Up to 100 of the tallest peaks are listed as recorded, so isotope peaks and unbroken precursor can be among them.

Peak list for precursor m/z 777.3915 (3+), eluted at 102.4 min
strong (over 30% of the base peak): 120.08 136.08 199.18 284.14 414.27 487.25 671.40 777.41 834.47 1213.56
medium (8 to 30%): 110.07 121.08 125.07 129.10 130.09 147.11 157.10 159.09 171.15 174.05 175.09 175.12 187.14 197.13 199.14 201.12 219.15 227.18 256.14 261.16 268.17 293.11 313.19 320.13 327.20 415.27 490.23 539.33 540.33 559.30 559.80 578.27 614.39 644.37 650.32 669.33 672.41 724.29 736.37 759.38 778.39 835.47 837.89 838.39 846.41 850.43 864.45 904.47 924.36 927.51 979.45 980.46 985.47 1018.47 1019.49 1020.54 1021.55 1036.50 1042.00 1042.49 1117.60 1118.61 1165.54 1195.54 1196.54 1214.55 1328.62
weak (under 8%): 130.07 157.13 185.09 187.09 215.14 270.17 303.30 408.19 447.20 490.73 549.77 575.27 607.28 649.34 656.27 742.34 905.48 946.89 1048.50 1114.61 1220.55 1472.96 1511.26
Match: VGVGAQHSQDFSPWYGSIPGLK
Confidence: firm, 99%
Alternatives: none close
Modifications: none | Molecular formula: C107H156N28O31 | Calculated mass: 2329.1491 Da | Matched intensity: 50% | Backbone bonds with an ion: 13 of 21 | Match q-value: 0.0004 | Precursor neutral mass: 2329.153 Da | Cleavage: one end was not made by the enzyme | Stretches of unproven order: V1-G2, V3-G4, A5-H7, F11-S12, S17-I18, P19-L21
Labelled peaks: 110.07 Imm-H, 120.08 Imm-F, 121.08 Imm-F isotope, 129.10 a2, 130.09 y1-NH3, 136.08 Imm-Y, 147.11 y1, 157.10 b2, 159.09 Imm-W, 185.09 internal-SP, 201.12 internal-SI, 256.14 internal-PW-CO, 268.17 internal-IPG, 284.14 internal-PW, 313.19 b4, 327.20 y7-H2O 2+, 414.27 y4, 415.27 y4 isotope, 447.20 internal-PWY, 490.23 b10 2+, 559.30 y10 2+, 559.80 y10 2+ isotope, 607.28 b12 2+, 614.39 y6, 649.34 b7, 671.40 y7, 672.41 y7 isotope, 736.37 b8, 834.47 y8, 835.47 y8 isotope, 846.41 b9-H2O, 864.45 b9, 979.45 b10, 1020.54 y9, 1021.55 y9 isotope, 1117.60 y10, 1118.61 y10 isotope, 1195.54 b12-H2O, 1213.56 b12

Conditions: Proteins were subjected to digestion with trypsin. The spectra were recorded with HCD fragmentation.